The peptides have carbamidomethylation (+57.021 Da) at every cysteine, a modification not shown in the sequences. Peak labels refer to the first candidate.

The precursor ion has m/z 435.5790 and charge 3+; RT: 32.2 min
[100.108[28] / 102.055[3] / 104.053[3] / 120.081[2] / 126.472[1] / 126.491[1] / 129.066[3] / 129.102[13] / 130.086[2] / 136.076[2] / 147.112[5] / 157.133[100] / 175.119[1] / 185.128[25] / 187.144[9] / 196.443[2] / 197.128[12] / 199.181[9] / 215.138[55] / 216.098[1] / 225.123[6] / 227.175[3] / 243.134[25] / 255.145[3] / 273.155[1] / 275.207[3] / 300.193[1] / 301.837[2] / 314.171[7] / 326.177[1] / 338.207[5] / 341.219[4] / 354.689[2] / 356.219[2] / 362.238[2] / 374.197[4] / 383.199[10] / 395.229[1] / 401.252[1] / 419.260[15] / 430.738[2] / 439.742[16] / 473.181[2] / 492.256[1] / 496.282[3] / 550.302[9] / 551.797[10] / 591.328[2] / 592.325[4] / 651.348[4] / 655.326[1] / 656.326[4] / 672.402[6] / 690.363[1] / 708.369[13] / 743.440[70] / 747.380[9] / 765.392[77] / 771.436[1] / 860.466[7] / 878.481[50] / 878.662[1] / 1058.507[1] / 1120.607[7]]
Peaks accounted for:
* 147.11 = y1+ +K
* 275.21 = y2+ +K
* 362.24 = y3+ +S
* 419.26 = y4+ +G
* 550.30 = y5+ +M
* 651.35 = y6+ +T
* 326.18 = y6++
* 708.37 = y7+ +G
* 354.69 = y7++
* 765.39 = y8+ +G
* 383.20 = y8++
* 878.48 = y9+ +L
* 439.74 = y9++
* 496.28 = y10++ +I
* 1120.61 = y11+ +E
* 185.13 = b2+ +AI
* 314.17 = b3+ +E
* 129.10 = y1-H2O+
* 130.09 = y1-NH3+
* 401.25 = y4-H2O+
* 690.36 = y7-H2O+
* 747.38 = y8-H2O+
* 374.20 = y8-H2O++
* 860.47 = y9-H2O+
* 430.74 = y9-H2O++
* 551.80 = y11-H2O++
* 157.13 = a2+
* 199.18 = IL-CO internal
* 215.14 = IE-CO internal
* 216.10 = GGT internal
* 225.12 = IE-H2O internal
* 227.18 = IL internal
* 243.13 = IE internal
* 255.15 = GSK-H2O internal
* 273.16 = GSK internal
* 338.21 = IEI-H2O internal
* 341.22 = ILGG internal
* 356.22 = IEI internal
* 102.06 = E immonium
* 104.05 = M immonium
Interpretation: AIEILGGTMGSKK (confidence 99%)
PTMs: none; Formula: C56H101N15O18S; Theoretical neutral mass: 1303.7170 Da; Precursor mass error: -1.4 ppm; Cleavages seen: 11 of 12; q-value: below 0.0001; From protein: fumarate hydratase (SMACR_05224, A0A8S8ZTA8); Residues the ladder does not order: A1-I2

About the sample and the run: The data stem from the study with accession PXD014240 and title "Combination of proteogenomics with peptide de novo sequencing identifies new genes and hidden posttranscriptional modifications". Organism: Sordaria macrospora. Experimental condition: strain: R19027 (wild type); genotype: wild type; genome: PRJNA391581; material: mycelium; time: 7 days; medium: BMM liquid medium; method: trypsin digestion, pH 8. Protein digestion was performed with trypsin.